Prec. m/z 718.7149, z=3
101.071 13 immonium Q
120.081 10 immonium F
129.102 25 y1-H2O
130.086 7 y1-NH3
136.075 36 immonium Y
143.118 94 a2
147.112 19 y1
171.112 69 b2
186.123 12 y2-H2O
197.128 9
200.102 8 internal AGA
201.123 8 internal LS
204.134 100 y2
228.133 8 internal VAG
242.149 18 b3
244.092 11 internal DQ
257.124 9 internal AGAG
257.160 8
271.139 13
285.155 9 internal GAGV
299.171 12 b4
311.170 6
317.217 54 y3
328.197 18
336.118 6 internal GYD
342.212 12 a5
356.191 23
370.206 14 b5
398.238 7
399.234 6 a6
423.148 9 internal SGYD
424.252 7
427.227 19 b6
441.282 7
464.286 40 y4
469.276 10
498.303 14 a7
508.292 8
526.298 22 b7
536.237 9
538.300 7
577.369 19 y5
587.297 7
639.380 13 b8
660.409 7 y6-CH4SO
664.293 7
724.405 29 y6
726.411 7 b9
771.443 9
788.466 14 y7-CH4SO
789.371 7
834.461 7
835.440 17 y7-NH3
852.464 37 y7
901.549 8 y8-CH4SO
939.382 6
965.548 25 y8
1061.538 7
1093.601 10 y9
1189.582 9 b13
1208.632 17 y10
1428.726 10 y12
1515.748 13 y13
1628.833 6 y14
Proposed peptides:
1) AVAGAGVLSGYDQLQM(ox)LFLGK (very strong, 99%)
Mods: oxidation on M16; Monoisotopic mass: 2153.1191 Da; Share of listed intensity explained: 83%; Cleavages seen: 18 of 20; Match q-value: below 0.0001; Precursor neutral mass: 2153.123 Da; Residues the ladder does not order: A1-V2, G10-Y11

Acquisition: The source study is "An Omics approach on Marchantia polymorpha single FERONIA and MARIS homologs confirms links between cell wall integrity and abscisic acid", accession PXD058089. The sample derives from Marchantia polymorpha. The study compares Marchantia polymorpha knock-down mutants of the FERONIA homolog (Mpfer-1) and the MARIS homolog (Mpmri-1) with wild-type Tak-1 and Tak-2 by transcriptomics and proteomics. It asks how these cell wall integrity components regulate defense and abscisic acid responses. Proteolytic enzyme: trypsin. The measurements used Q Exactive Plus as the mass spectrometer and HCD for fragmentation.